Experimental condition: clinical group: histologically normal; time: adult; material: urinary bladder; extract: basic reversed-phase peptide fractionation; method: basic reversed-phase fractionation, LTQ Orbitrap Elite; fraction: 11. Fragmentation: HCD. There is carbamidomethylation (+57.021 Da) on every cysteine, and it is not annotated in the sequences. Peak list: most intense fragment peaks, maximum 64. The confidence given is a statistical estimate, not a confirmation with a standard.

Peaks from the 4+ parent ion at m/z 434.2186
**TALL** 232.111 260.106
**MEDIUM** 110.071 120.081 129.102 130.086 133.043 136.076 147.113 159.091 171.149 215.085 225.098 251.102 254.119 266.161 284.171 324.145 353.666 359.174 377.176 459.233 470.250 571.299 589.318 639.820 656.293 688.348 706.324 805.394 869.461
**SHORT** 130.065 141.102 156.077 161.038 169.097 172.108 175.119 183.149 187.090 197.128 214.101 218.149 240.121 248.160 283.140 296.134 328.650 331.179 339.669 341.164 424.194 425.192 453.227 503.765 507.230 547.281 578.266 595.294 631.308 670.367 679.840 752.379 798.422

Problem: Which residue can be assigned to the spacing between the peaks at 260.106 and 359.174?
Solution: Subtraction gives 99.068, which matches the residue mass of valine (V) (99.068).

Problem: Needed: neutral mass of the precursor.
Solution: 1732.845 Da, where the mass equals 4 times (m/z − 1.00728).

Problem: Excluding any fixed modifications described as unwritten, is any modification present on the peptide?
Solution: Nope.

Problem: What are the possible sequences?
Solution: CVVPGQSHAQVTWHK - 99%

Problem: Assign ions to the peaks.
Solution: 232.11 (a2); 260.11 (b2); 359.17 (b3); 284.17 (y2); 110.07 (imm(H)); 147.11 (y1); 133.04 (a1); 129.10 (y1-H2O); 470.25 (y3); 266.16 (y2-H2O); 571.30 (y4); 459.23 (y12+++); 639.82 (y11++); 324.15 (WH internal); 159.09 (imm(W)); 225.10 (SH internal); 869.46 (y7); 688.35 (y12++); 130.09 (y1-NH3); 670.37 (y5); 507.23 (PGQSH internal); 331.18 (a3); 631.31 (y11-NH3++); 578.27 (PGQSHA internal); 425.19 (TWH internal); 283.14 (PGQ internal); 424.19 (b8-H2O++); 453.23 (y3-NH3); 341.16 (b3-H2O); 547.28 (y9++); 197.13 (VP internal); 798.42 (y6); 503.77 (y8++); 296.13 (SHA internal)